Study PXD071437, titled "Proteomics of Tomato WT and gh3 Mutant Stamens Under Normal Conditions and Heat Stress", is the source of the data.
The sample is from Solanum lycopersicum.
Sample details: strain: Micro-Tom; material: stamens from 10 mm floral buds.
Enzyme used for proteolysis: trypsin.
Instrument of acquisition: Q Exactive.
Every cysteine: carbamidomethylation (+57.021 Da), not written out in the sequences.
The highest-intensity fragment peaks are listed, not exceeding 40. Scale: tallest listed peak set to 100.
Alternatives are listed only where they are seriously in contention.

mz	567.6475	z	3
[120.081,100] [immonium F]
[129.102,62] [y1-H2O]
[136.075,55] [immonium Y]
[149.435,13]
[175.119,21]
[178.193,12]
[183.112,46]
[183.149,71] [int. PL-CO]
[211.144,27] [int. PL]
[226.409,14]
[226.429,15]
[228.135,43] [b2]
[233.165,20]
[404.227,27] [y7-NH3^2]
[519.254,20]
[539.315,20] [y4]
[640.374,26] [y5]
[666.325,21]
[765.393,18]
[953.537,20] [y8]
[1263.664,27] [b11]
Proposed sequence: LNPLFYELATTYKK - high
Modifications: none
Precursor mass error: +1.3 ppm
Share of listed intensity explained: 71%
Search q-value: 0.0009
Protein: GLYCOALKALOID METABOLISM 6 (GAME6, A0A3Q7H9W3)
Protein positions: 79-92
Species: Solanum lycopersicum
Observed mass: 1699.921 Da
Residues the ladder does not order: L1-N2, P3-Y6, E7-A9, Y12-K14